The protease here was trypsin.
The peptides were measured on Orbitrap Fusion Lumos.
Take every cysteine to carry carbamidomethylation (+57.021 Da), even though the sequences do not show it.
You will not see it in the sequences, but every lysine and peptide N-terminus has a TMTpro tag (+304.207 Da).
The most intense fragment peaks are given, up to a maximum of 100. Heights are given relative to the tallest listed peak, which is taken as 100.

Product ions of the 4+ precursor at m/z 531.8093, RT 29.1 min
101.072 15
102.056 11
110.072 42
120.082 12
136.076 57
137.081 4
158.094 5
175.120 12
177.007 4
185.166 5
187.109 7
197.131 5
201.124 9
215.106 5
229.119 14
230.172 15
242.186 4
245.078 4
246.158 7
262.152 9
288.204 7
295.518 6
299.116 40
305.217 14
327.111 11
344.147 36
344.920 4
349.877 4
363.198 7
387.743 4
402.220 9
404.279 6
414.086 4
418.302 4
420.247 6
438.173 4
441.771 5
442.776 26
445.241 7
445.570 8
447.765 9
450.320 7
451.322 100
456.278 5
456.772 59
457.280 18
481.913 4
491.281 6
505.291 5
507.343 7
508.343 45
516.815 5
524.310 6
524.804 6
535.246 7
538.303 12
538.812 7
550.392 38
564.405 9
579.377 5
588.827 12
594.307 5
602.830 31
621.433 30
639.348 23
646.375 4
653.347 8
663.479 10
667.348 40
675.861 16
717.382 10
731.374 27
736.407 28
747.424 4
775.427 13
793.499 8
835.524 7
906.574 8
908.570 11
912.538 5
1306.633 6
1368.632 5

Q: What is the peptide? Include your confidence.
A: RNISHYEEQLVK - confident, 99%

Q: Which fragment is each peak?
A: 451.32 y1 | 456.77 b5(2+) | 136.08 Imm-Y | 110.07 Imm-H | 667.35 b8(2+) | 550.39 y2 | 602.83 b7(2+) | 731.37 b9(2+) | 101.07 Imm-Q | 305.22 whole tag | 775.43 y10(2+) | 538.30 b6(2+) | 102.06 Imm-E | 663.48 y3 | 447.77 b5-H2O(2+) | 201.12 int. IS | 402.22 b7(3+) | 445.24 b8(3+) | 594.31 b7-NH3(2+) | 912.54 b5 | 137.08 Imm-Y isotope

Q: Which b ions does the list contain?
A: b5, b6, b7, b8 and b9.

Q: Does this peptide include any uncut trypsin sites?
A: 1, after R1.